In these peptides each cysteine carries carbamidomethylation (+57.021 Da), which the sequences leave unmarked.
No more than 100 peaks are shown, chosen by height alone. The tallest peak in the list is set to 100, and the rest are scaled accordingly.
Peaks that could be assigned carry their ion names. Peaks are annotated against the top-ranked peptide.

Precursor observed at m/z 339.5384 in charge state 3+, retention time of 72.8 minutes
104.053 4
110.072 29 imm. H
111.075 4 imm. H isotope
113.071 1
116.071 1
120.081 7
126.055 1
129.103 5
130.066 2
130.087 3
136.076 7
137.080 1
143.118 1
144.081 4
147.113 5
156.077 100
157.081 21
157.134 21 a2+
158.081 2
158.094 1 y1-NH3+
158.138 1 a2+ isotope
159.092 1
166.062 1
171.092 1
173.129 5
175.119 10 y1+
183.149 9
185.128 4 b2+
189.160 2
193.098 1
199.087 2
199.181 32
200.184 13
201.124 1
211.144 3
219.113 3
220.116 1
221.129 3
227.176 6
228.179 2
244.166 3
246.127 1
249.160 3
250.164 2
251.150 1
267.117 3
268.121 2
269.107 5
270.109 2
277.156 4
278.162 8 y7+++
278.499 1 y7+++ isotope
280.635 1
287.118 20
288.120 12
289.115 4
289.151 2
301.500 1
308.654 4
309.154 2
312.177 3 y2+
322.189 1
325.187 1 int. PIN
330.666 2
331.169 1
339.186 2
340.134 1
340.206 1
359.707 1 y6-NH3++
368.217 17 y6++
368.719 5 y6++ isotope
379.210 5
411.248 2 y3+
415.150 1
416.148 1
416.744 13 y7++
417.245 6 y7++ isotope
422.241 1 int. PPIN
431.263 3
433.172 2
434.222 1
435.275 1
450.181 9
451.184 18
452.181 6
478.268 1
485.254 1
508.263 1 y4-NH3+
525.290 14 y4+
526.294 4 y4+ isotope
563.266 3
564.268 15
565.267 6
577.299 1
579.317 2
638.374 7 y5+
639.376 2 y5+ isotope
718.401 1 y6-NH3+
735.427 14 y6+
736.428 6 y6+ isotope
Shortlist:
1. ALPPINVHR [99%]
Molecular formula: C46H77N15O11
Calculated monoisotopic mass: 1015.5927 Da
Precursor mass error: +0.7 ppm
Explained intensity: 30%
Backbone bonds with an ion: 7 of 8
Specificity: one end was not made by the enzyme

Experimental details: Conditions of this sample: organism: Gallus gallus; fraction: high-pH fraction 7. Protease for the digest: trypsin. Fragmentation was carried out by HCD, with Q Exactive as the instrument.